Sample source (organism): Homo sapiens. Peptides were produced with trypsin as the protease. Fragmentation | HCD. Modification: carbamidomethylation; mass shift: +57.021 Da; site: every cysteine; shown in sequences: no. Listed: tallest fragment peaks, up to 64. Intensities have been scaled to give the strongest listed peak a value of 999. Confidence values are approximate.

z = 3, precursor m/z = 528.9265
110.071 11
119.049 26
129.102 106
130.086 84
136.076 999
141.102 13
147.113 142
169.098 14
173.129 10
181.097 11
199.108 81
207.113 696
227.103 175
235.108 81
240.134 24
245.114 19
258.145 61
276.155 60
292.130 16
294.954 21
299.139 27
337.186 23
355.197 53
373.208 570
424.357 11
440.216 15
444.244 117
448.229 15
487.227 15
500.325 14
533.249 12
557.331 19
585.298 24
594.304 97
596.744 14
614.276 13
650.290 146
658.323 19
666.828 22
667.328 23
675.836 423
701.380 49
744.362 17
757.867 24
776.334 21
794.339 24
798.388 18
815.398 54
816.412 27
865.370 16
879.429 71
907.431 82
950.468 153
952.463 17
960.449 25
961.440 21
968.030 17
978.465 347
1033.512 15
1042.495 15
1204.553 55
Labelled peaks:
- y_1 +K, 147.113
- y_2 +E, 276.155
- y_3 +P, 373.208
- y_4 +A, 444.244
- y_5 +L, 557.331
- y_7 +GS, 701.380
- y_8 +D, 816.412
- y_11 2+ +QRS, 594.304
- y_12 2+ +Y, 675.836
- b_2 +AY, 235.108
- y_1-H2O, 129.102
- y_1-NH3, 130.086
- y_2-H2O, 258.145
- y_3-H2O, 355.197
- y_11-H2O 2+, 585.298
- y_12-H2O 2+, 666.828
- y_12-NH3 2+, 667.328
- a_2, 207.113
- int AP-CO, 141.102
- int AP, 169.098
- int PE-CO, 199.108
- int PE, 227.103
- int YQ, 292.130
- int YQR, 448.229
- int QRSD, 487.227
- immonium Y, 136.076
Likeliest peptide: AYYQRSDGSLAPEK
Estimated probability: 0.99
Runners-up: -
Mods: none
Elemental formula: C69H105N19O24
Precursor error: -0.2 ppm
Share of listed intensity explained: 74%
Protein match: N-acetylgalactosamine kinase (GALK2, Q01415)
Protein's organism: Homo sapiens
Order not fixed by the main ion series: A1-Y2, Q4-S6, G8-S9